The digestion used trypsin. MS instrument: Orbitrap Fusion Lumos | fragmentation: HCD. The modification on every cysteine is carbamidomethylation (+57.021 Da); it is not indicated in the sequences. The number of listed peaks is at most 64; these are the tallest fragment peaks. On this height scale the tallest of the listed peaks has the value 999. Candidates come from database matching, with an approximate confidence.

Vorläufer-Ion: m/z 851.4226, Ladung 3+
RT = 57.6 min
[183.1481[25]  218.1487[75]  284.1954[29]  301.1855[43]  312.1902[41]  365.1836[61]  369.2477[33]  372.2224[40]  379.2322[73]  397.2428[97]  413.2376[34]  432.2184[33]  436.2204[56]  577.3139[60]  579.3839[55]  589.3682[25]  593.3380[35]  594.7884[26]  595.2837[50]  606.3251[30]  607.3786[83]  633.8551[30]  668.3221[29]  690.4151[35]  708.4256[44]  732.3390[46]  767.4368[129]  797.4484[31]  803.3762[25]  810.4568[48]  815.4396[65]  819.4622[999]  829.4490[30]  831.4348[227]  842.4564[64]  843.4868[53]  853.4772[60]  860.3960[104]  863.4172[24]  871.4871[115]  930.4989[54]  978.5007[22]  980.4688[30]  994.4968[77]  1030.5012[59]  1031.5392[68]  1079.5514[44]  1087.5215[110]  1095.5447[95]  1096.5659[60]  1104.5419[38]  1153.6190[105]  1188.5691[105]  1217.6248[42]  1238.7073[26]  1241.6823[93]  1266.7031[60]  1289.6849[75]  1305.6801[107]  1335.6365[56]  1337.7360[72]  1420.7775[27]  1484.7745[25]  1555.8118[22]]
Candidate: DKIHVAYGYGLFTGGLGAHYGAER
Posterior probability: 99%
Modified residues: none | Elemental formula: C117H170N32O33 | Precursor mass error: -5.8 ppm | Explained intensity: 18% | Bonds covered: 12 of 23 | Observed mass: 2551.246 Da | Stretches of unproven order: D1-V5, A6-Y7, G8-G10, G15-L16, G21-R24
Identified fragments: 432.2184 is y4; 593.3380 is b5; 594.7884 is y12++; 595.2837 is y5; 668.3221 is y13++; 732.3390 is y6; 803.3762 is y7; 860.3960 is y8; 863.4172 is y17++; 980.4688 is y19++; 1030.5012 is y10; 1087.5215 is y11; 1104.5419 is b10; 1188.5691 is y12; 1217.6248 is b11; 1335.6365 is y13